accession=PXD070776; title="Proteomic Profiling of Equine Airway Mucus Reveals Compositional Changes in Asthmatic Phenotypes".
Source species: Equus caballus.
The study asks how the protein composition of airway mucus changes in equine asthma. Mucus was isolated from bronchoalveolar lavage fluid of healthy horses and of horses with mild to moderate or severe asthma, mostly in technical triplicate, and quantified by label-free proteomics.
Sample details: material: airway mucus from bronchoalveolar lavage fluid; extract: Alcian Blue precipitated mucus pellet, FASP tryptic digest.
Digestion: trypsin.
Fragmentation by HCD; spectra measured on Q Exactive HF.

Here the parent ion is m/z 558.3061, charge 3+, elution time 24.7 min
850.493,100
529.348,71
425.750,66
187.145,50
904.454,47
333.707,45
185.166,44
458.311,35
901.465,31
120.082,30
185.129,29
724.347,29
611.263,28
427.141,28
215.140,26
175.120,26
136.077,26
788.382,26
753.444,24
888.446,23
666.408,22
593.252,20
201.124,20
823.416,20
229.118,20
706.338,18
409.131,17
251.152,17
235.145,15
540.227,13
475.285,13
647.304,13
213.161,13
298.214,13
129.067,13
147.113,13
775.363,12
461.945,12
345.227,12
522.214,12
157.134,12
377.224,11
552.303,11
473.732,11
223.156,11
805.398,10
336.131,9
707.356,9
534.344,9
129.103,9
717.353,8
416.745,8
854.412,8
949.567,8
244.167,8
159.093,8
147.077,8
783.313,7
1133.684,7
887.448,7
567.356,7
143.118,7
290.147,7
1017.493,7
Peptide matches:
1. EC(cam)HLALVPSHAIVAR (prob. 99%)
Modifications: carbamidomethylation on C2; Elemental formula: C73H121N23O20S; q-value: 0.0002; Protein match: Transferrin (TF, F6PKE1); Position in protein: 215-229; Protein's organism: Equus caballus; Order not shown by the fragments: E1-C2, V13-A14
Fragment annotation: int LA-CO = 157.13; y1 = 175.12; int LA = 185.13; int LV-CO = 185.17; int LV = 213.16; int HL-CO = 223.16; int HL = 251.15; int LAL = 298.21; y6++ = 333.71; y3 = 345.23; y7++ = 377.22; b3-H2O = 409.13; y8-H2O++ = 416.75; y8++ = 425.75; b3 = 427.14; y4 = 458.31; y13+++ = 461.95; y9++ = 475.29; b4-H2O = 522.21; y5 = 529.35; b4 = 540.23; precursor-H2O+++ = 552.30; b5-H2O = 593.25; b5 = 611.26; y6 = 666.41; b6-H2O = 706.34; b6 = 724.35; y7 = 753.44; b7-H2O = 805.40; b7 = 823.42; y8 = 850.49; y9 = 949.57; y11 = 1133.68